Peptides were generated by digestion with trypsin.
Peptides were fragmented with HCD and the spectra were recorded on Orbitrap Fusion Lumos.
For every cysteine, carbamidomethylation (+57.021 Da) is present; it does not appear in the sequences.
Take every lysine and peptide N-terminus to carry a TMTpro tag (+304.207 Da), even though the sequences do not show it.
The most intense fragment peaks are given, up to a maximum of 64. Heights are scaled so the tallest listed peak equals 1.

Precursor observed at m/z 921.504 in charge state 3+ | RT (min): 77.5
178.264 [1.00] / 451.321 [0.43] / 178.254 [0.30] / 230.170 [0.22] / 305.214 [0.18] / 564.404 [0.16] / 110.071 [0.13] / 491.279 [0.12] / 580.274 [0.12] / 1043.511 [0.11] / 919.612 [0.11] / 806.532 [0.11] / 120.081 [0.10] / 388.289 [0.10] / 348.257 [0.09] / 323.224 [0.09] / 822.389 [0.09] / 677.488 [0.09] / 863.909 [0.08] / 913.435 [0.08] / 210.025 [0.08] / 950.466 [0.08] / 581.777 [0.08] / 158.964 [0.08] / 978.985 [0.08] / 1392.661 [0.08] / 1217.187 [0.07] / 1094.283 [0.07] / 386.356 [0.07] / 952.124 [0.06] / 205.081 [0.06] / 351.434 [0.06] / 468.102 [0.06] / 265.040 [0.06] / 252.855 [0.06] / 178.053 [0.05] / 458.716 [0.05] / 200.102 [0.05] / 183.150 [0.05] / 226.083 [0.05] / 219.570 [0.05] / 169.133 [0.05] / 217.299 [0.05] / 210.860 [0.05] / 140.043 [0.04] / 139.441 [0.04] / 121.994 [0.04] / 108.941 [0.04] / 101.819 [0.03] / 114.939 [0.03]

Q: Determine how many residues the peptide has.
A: Length: 18 residues.

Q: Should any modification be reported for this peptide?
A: No modification to report.

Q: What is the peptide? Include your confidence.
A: CDVRDPDMVHNTVLELIK
Probability correct: 99%

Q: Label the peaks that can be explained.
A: [(110.071, "imm(H)"), (305.214, "intact tag"), (451.321, "y1"), (564.404, "y2"), (580.274, "b2"), (581.777, "b7 2+"), (677.488, "y3"), (806.532, "y4"), (822.389, "b11 2+"), (863.909, "b12-H2O 2+"), (913.435, "b13-H2O 2+"), (919.612, "y5"), (950.466, "b5"), (978.985, "b14 2+"), (1043.511, "b15 2+"), (1392.661, "b9")]

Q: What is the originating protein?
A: 2,4-dienoyl-CoA reductase [(3E)-enoyl-CoA-producing], mitochondrial (Decr1, Q9CQ62), residues 116 to 133.

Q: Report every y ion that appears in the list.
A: y1, y2, y3, y4 and y5.

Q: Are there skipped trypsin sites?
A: 1: after R4.

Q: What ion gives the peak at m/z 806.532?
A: m/z 806.532 corresponds to y4, i.e. the last 4 residues (ELIK), charge 1+.